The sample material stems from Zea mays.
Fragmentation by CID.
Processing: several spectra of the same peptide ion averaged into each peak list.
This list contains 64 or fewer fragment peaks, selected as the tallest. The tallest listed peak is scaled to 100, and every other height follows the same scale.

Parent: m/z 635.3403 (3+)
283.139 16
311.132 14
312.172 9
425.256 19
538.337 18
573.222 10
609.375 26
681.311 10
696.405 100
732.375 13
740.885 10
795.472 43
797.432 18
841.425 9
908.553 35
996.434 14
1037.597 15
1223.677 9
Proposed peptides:
* YFLQEWELVSAILHR, 99%
PTMs: none
Fragment assignments:
283.139 16 a2
311.132 14 b2
312.172 9 y2
425.256 19 y3
538.337 18 y4
573.222 10 internal QEWE
609.375 26 y5
681.311 10 b5
696.405 100 y6
732.375 13 y12-17^2
740.885 10 y12^2
795.472 43 y7
797.432 18 y13^2
841.425 9 ?
908.553 35 y8
996.434 14 b7
1037.597 15 y9
1223.677 9 y10